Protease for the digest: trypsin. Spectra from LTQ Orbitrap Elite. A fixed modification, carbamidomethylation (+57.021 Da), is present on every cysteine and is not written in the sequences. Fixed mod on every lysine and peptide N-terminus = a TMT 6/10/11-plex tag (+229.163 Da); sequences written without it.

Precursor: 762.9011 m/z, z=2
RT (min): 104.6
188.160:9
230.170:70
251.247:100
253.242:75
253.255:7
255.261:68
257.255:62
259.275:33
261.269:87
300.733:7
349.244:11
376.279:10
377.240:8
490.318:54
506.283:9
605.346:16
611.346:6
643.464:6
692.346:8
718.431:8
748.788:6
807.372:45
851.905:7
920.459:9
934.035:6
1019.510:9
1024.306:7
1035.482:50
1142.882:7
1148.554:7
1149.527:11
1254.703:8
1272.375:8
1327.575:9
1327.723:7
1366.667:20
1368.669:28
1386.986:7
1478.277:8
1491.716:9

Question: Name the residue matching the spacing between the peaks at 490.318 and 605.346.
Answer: The spacing comes out at 115.028. That corresponds to asparagine (N) with deamidation, residue mass 115.027.

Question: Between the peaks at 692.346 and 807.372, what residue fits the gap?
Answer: Here the gap is 115.026, a match for aspartate (D) with its residue mass of 115.027.

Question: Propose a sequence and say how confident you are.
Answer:
1. FEGEDLN[+0.9840]NK: 0.99

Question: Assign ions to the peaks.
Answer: 230.170 is tag ion, 349.244 is a1, 376.279 is y1, 377.240 is b1, 490.318 is y2, 506.283 is b2, 605.346 is y3, 692.346 is b4, 718.431 is y4, 807.372 is b5, 920.459 is b6, 1019.510 is y7, 1035.482 is b7, 1148.554 is y8, 1149.527 is b8